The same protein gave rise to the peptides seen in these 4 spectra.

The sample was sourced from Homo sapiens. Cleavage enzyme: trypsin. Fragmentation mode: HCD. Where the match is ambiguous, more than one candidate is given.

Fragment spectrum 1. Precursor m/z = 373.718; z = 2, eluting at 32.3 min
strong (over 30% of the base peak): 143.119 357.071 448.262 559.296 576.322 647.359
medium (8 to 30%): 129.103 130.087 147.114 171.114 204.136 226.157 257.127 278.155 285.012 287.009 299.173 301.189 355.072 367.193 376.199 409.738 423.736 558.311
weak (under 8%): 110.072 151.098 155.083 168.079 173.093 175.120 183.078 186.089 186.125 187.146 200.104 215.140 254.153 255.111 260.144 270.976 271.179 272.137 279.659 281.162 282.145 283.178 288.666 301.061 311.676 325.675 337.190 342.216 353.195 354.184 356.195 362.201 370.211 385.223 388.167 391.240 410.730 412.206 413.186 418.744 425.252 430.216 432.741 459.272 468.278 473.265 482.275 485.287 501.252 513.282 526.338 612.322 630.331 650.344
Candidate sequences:
- VAQGIMK (very high)
Ion assignments:
147.114,y1
278.155,y2
391.240,y3
448.262,y4
576.322,y5
288.666,y5^2
647.359,y6
171.114,b2
299.173,b3
356.195,b4
129.103,y1-H2O
130.087,y1-NH3
260.144,y2-H2O
559.296,y5-NH3
630.331,y6-NH3
281.162,b3-H2O
282.145,b3-NH3
143.119,a2
271.179,a3
186.089,internal QG
200.104,internal AQ
257.127,internal AQG
370.211,internal AQGI
430.216,internal QGIM

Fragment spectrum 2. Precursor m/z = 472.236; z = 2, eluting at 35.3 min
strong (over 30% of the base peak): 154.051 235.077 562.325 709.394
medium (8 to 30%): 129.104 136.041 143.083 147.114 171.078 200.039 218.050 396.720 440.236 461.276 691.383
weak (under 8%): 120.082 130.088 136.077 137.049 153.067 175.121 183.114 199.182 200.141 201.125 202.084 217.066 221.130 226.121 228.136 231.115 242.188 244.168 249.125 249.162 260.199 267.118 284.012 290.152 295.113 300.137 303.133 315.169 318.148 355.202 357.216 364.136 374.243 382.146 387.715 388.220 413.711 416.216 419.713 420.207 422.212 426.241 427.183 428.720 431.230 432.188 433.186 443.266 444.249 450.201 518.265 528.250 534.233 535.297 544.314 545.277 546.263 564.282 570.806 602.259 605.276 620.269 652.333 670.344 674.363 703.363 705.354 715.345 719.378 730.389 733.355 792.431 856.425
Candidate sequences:
- SM(ox)FTSNLK (very high)
Ion assignments:
147.114,y1
260.199,y2
374.243,y3
461.276,y4
562.325,y5
709.394,y6
355.202,y6^2
856.425,y7
428.720,y7^2
235.077,b2
382.146,b3
129.104,y1-H2O
130.088,y1-NH3
242.188,y2-H2O
357.216,y3-NH3
443.266,y4-H2O
444.249,y4-NH3
544.314,y5-H2O
691.383,y6-H2O
792.431,y7-CH4SO
396.720,y7-CH4SO^2
419.713,y7-H2O^2
420.207,y7-NH3^2
171.078,b2-CH4SO
217.066,b2-H2O
318.148,b3-CH4SO
364.136,b3-H2O
620.269,b6-CH4SO
733.355,b7-CH4SO
440.236,precursor-CH4SO^2
200.141,internal NL-CO
202.084,internal SN
221.130,internal FT-CO
228.136,internal NL
231.115,internal FT-H2O
249.125,internal FT
267.118,internal M(ox)F-CO
295.113,internal M(ox)F
303.133,internal TSN
315.169,internal SNL
416.216,internal TSNL
450.201,internal FTSN
120.082,Imm-F

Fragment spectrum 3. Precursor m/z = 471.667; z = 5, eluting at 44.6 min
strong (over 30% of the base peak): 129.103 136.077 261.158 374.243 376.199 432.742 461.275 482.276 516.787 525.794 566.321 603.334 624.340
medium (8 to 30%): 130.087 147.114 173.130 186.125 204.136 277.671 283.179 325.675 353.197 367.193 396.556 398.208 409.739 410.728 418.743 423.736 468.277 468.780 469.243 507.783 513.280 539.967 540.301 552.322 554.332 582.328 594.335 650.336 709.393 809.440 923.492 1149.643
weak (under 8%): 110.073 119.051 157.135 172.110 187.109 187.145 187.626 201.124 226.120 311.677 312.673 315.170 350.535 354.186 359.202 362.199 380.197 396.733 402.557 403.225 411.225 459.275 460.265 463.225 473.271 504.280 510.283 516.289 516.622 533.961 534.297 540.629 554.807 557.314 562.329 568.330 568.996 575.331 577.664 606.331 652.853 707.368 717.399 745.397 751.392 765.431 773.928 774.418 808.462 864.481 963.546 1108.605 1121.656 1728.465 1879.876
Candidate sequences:
- DRLQHTLVSVPGKDAIYSLGGK (very high)
Ion assignments:
147.114,y1
204.136,y2
261.158,y3
374.243,y4
187.626,y4^2
461.275,y5
624.340,y6
312.673,y6^2
808.462,y8
923.492,y9
1108.605,y11
554.807,y11^2
603.334,y12^2
402.557,y12^3
568.996,y17^3
513.280,b4
650.336,b5
325.675,b5^2
751.392,b6
376.199,b6^2
864.481,b7
432.742,b7^2
963.546,b8
482.276,b8^2
525.794,b9^2
1149.643,b10
575.331,b10^2
773.928,b14^2
516.289,b14^3
809.440,b15^2
539.967,b15^3
577.664,b16^3
129.103,y1-H2O
130.087,y1-NH3
186.125,y2-H2O
187.109,y2-NH3
606.331,y6-H2O
594.335,y12-H2O^2
367.193,b6-H2O^2
423.736,b7-H2O^2
473.271,b8-H2O^2
516.787,b9-H2O^2
566.321,b10-H2O^2
1121.656,a10
173.130,internal SL-CO
201.124,internal SL
283.179,internal PGK
315.170,internal KDA
398.208,internal PGKD
463.225,internal DAIY
469.243,internal PGKDA
582.328,internal PGKDAI
110.073,Imm-H
136.077,Imm-Y
516.622,b14^3+i
540.301,b15^3+i

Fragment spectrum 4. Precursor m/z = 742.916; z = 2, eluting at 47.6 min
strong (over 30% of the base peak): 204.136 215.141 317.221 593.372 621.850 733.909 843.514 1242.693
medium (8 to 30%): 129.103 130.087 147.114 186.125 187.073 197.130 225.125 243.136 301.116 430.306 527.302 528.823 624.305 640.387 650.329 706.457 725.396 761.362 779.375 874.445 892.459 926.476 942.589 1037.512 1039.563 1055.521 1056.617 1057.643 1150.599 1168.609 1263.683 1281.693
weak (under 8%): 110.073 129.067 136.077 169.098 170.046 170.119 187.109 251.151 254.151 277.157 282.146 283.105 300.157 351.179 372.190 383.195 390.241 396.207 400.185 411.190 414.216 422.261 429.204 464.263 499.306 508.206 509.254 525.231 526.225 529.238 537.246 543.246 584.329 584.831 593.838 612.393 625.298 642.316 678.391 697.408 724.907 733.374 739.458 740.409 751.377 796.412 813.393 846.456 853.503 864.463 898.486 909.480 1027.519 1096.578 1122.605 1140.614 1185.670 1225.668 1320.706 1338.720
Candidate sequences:
- EIGENVHIYLIGK (very high)
Ion assignments:
147.114,y1
204.136,y2
317.221,y3
430.306,y4
593.372,y5
706.457,y6
843.514,y7
422.261,y7^2
942.589,y8
528.823,y9^2
1185.670,y10
1242.693,y11
621.850,y11^2
678.391,y12^2
243.136,b2
300.157,b3
429.204,b4
543.246,b5
642.316,b6
779.375,b7
892.459,b8
1055.521,b9
1168.609,b10
1281.693,b11
1338.720,b12
129.103,y1-H2O
130.087,y1-NH3
186.125,y2-H2O
187.109,y2-NH3
584.329,y10-H2O^2
584.831,y10-NH3^2
1225.668,y11-NH3
225.125,b2-H2O
282.146,b3-H2O
411.190,b4-H2O
525.231,b5-H2O
624.305,b6-H2O
761.362,b7-H2O
874.445,b8-H2O
1037.512,b9-H2O
1150.599,b10-H2O
1263.683,b11-H2O
1320.706,b12-H2O
215.141,a2
751.377,a7
864.463,a8
1140.614,a10
733.909,precursor-H2O^2
187.073,internal GE
251.151,internal HI
277.157,internal IY
283.105,internal GEN-H2O
301.116,internal GEN
351.179,internal NVH
390.241,internal IYL
400.185,internal GENV
414.216,internal HIY
464.263,internal NVHI
527.302,internal HIYL
110.073,Imm-H
136.077,Imm-Y

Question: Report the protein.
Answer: Kelch repeat and BTB domain-containing protein 4 (KBTBD4, Q9NVX7).

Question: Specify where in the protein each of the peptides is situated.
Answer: VAQGIMK (46-52), SMFTSNLK (88-95), EIGENVHIYLIGK (249-261), DRLQHTLVSVPGKDAIYSLGGK (333-354).

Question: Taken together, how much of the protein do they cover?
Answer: 50 of its 534 residues (9%).